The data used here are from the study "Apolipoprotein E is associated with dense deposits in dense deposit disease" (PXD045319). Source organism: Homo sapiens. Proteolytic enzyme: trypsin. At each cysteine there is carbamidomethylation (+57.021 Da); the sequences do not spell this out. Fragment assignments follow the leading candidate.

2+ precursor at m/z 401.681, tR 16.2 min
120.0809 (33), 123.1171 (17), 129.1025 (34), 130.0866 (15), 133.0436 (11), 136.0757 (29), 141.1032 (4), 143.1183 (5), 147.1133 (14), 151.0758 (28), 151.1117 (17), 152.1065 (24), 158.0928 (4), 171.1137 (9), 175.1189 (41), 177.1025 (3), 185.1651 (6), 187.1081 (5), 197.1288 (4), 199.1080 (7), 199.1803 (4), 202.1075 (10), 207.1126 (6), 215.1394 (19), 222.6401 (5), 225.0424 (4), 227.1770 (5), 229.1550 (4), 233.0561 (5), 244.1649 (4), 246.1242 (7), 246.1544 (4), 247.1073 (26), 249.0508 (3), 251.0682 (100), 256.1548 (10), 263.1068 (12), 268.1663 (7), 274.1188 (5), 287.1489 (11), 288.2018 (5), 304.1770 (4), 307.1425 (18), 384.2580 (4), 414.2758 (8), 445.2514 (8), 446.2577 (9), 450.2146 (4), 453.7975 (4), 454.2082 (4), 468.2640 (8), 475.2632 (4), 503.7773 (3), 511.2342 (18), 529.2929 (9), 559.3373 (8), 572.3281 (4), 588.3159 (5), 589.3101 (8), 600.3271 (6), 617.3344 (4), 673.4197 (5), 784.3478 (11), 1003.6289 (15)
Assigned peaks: no ion series assigned
Hits: no confident match
Precursor neutral mass: 801.347 Da